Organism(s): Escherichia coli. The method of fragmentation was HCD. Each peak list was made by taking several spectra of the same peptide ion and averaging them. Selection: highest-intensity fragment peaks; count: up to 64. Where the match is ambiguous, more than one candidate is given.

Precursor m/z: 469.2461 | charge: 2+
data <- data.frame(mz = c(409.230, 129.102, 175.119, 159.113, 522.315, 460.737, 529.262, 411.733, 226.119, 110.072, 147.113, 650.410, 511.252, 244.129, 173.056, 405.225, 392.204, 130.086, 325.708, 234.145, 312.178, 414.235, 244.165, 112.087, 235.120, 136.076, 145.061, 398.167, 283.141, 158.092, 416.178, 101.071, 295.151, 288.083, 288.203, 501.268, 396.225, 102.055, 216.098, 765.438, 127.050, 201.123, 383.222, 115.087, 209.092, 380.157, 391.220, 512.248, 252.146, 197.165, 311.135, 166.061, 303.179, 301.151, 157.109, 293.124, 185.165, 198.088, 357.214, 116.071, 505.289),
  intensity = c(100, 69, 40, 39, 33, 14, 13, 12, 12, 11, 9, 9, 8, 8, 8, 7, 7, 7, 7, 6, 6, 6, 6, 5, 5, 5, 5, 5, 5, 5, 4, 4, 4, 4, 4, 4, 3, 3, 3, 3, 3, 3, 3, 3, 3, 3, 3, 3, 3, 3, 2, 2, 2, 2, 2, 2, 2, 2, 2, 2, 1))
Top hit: DGDKLPHR (very strong, 99%)
Modified residues: none
Formula: C39H64N14O13
Calculated mass: 936.4777 Da
Intensity explained: 61%
Organism: Escherichia coli
Ions assigned: 110.072 immonium H, 112.087 immonium R-NH3, 145.061 a(2), 157.109 y(1)-H2O, 158.092 y(1)-NH3, 173.056 b(2), 175.119 y(1), 235.120 int PH, 244.129 int DK, 288.083 b(3), 295.151 y(2)-NH3, 301.151 int GDK, 312.178 y(2), 325.708 y(5)++, 357.214 int DKL, 383.222 y(6)++, 391.220 y(3)-H2O, 392.204 y(3)-NH3, 398.167 b(4)-H2O, 409.230 y(3), 411.733 y(7)++, 414.235 int GDKL, 416.178 b(4), 460.737 prec-NH3++, 501.268 a(5), 505.289 y(4)-NH3, 511.252 b(5)-H2O, 512.248 b(5)-H2O isotope, 522.315 y(4), 529.262 b(5), 650.410 y(5), 765.438 y(6)